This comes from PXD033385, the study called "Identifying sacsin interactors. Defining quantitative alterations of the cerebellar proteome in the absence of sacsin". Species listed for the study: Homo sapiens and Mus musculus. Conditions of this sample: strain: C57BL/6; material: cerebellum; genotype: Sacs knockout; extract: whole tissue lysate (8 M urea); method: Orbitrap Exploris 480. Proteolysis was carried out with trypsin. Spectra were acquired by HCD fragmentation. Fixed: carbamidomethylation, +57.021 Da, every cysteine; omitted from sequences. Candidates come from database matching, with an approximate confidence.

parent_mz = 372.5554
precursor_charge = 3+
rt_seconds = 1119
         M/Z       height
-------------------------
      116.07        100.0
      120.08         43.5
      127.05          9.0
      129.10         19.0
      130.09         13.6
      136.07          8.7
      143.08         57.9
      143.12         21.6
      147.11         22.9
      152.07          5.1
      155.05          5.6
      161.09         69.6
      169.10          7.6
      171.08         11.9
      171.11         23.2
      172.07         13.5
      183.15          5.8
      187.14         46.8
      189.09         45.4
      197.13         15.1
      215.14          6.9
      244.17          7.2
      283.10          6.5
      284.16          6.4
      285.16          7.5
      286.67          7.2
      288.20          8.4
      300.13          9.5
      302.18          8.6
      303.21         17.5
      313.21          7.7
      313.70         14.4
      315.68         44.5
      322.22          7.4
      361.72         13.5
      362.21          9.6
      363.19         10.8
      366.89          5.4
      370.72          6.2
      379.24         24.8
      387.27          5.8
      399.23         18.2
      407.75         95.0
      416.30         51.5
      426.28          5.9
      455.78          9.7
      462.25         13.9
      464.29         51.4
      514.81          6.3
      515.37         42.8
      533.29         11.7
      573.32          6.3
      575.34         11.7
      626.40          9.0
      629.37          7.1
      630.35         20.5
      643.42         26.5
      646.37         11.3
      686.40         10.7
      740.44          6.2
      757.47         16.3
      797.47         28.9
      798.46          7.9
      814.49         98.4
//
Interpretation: STIGNQVIRK [very strong]
Modified residues: none; Theoretical neutral mass: 1114.6459 Da; Error: -1.3 ppm; Share of listed intensity explained: 64%; Bonds covered: 9 of 9; Protein: Dynamin-3 (Dnm3, Q8BZ98); Species: Mus musculus; Observed mass: 1114.644 Da; Stretches of unproven order: none
Ion assignments: 129.10 is y1-H2O, 130.09 is y1-NH3, 143.12 is int(IG-CO), 147.11 is y1, 161.09 is a2, 171.08 is b2-H2O, 171.11 is int(IG), 172.07 is int(GN), 187.14 is int(TI-CO), 189.09 is b2, 197.13 is int(TI-H2O), 215.14 is int(TI), 284.16 is b3-H2O, 285.16 is int(IGN), 300.13 is int(GNQ), 303.21 is y2, 313.70 is y5-NH3++, 322.22 is y5++, 370.72 is y6-NH3++, 379.24 is y6++, 399.23 is y7-NH3++, 407.75 is y7++, 416.30 is y3, 455.78 is y8-NH3++, 464.29 is y8++, 514.81 is y9++, 515.37 is y4, 626.40 is y5-NH3, 643.42 is y5, 740.44 is y6-NH3, 757.47 is y6, 797.47 is y7-NH3, 814.49 is y7